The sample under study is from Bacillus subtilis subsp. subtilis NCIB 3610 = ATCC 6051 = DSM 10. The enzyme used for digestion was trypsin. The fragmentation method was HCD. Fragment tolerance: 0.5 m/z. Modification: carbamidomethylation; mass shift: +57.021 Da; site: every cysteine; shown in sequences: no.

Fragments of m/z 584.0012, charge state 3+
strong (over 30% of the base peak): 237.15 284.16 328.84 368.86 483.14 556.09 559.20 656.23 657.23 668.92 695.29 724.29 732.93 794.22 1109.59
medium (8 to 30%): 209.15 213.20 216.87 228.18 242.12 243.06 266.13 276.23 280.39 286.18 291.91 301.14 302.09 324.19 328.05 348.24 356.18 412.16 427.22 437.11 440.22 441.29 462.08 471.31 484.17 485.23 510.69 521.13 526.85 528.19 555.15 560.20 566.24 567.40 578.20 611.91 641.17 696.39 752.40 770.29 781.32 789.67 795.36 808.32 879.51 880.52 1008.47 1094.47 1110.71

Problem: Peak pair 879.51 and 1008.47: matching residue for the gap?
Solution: The residue mass of glutamate (E) is 129.04, which matches the gap of 128.96.

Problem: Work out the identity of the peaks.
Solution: 284.16 (y2 +HK) | 412.16 (y3 +Q) | 483.14 (y4 +A) | 242.12 (y4 2+) | 695.29 (y6 +IV) | 348.24 (y6 2+) | 808.32 (y7 +L) | 879.51 (y8 +A) | 440.22 (y8 2+) | 1008.47 (y9 +E) | 1109.59 (y10 +T) | 555.15 (y10 2+) | 611.91 (y11 2+ +I) | 668.92 (y12 2+ +N) | 732.93 (y13 2+ +Q) | 789.67 (y14 2+ +L) | 526.85 (y14 3+) | 286.18 (b3 +TAL) | 641.17 (b6 +QNI) | 266.13 (y2-H2O) | 427.22 (b8-H2O 2+) | 528.19 (b5 or b10 2+) | 578.20 (prec-H2O 3+) | 484.17 (y4 isotope) | 696.39 (y6 isotope) | 880.52 (y8 isotope) | 1110.71 (y10 isotope)

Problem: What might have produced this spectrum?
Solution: TALQNITEALIVAQHK (confidence 99%)

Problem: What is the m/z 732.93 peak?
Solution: The signal at m/z 732.93 is annotated y13 2+: the last 13 residues (QNITEALIVAQHK), charge 2+.

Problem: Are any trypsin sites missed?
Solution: None present.